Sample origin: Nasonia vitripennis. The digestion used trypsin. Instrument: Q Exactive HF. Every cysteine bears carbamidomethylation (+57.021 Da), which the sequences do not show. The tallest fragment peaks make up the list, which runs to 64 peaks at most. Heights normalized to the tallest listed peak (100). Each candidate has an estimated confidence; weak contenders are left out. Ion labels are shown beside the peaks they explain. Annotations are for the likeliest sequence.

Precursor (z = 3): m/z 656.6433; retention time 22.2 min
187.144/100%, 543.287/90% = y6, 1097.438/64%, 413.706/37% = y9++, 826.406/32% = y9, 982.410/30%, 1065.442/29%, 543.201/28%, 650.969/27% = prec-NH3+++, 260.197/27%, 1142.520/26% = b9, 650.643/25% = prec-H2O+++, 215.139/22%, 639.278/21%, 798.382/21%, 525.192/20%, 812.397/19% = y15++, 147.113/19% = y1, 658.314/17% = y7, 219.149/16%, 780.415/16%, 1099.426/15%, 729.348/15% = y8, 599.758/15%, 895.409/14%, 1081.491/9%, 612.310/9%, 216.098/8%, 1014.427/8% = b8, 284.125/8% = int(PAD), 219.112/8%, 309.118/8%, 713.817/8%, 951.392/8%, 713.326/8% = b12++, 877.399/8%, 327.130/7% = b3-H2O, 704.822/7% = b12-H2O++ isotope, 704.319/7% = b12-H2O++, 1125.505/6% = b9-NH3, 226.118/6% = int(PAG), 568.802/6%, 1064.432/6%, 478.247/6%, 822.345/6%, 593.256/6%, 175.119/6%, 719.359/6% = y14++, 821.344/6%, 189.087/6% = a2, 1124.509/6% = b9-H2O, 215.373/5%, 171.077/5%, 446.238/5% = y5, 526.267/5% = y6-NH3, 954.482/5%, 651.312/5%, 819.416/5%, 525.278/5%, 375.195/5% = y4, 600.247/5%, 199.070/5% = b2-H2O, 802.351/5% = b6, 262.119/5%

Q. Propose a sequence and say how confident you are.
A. ESQWDRPDKPADPAGNGK
How sure: 0.99

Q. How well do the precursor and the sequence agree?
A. Calculated m/z 656.6450 implies an error of -2.7 ppm.

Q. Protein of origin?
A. Peptidyl-prolyl cis-trans isomerase (100113537, A0A7M7R1T5), residues 30 to 47.

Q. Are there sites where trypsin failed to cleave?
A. No, none.